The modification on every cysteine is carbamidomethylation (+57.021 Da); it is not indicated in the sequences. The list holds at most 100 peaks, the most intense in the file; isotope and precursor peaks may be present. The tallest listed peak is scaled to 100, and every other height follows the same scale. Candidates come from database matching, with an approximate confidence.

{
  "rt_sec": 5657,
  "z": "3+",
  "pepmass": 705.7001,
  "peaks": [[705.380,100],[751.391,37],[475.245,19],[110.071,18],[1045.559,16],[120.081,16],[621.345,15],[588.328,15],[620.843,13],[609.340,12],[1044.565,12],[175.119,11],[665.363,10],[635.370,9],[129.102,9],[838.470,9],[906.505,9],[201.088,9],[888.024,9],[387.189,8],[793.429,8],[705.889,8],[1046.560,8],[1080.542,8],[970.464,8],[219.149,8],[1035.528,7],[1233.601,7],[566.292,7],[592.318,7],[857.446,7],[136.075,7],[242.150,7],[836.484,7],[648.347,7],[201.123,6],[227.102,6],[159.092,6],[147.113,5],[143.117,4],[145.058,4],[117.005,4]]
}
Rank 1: TEHVVVQLEDTIYIWGGR
Reliability: 99%
Chemical formula: C96H147N25O29; Precursor mass error: -0.6 ppm; Intensity explained: 35%; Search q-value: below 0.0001; Protein match: Kelch repeat-containing protein (TGME49_229000, A0A125YP46); Location: 176-193; Order taken from the database: T1-V5, D10-I12, W15-G17
Matched peaks: immonium H at 110.071, immonium Y at 136.075, immonium W at 159.092, y1+ at 175.119, int. QL at 242.150, y4+ at 475.245, b5+ at 566.292, y5+ at 588.328, b6+ at 665.363, y6+ at 751.391, b7+ at 793.429, b8+ at 906.505, b9+ at 1035.528, y9+ at 1080.542, b11-H2O+ at 1233.601

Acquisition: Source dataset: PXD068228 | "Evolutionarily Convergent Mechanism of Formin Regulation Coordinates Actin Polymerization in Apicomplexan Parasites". Organism(s): Toxoplasma gondii ME49. Sample conditions: strain: ME49; extract: in-gel tryptic digest. Protease for the digest: trypsin. Mass spectrometer used: Orbitrap Eclipse.